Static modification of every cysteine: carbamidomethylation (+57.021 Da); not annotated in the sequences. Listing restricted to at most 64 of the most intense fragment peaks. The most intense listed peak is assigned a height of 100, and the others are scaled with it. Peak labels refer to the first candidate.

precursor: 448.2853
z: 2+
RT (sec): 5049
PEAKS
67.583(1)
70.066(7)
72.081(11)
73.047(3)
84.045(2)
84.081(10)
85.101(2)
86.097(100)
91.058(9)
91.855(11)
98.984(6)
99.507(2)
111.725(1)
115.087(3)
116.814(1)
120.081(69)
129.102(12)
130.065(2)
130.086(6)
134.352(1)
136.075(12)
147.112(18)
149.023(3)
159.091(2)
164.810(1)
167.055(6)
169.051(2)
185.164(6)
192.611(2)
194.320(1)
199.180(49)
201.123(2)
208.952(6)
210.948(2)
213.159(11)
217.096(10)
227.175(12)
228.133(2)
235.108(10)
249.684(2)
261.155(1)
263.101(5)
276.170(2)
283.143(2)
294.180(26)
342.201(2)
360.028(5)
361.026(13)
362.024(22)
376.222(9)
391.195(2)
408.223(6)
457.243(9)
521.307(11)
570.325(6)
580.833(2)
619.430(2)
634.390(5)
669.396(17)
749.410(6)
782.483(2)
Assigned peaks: 147.11 (y1 +K), 294.18 (y2 +F), 457.24 (y3 +Y), 570.33 (y4 +L), 669.40 (y5 +V), 782.48 (y6 +I), 227.18 (b2 +LI), 129.10 (y1-H2O), 130.09 (y1-NH3), 276.17 (y2-H2O), 199.18 (a2), 185.16 (internal IV-CO), 213.16 (internal IV), 376.22 (internal VLY), 72.08 (immonium V), 84.08 (immonium K-NH3), 86.10 (immonium L/I), 120.08 (immonium F), 136.08 (immonium Y)
Top hit: LIVLYFK [0.99]
Calculated monoisotopic mass: 894.5579 Da | Precursor error: -2.0 ppm | Bond coverage: 6 of 6 | Protein match: Monothiol glutaredoxin-4 (GRX4, P32642) | Location: 24-30 | Taxon: Saccharomyces cerevisiae | Observed mass: 894.556 Da | Order not fixed by the main ion series: none

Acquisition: This one is from Saccharomyces cerevisiae. Yeast tryptic digest (200 ng) spiked with six protein digests; reduced, iodoacetamide-alkylated, trypsin digested; 110 min C18 nanoLC gradient on Easy-nLC 1000; Q Exactive DDA top-10 HCD, profile mode. Sample details: strain: S288c (ATCC 204508); material: tryptic digest of whole cells with spiked-in protein digests; spike-in mixture: sample 1. enzyme=trypsin. Fragmentation: HCD; instrument: Q Exactive.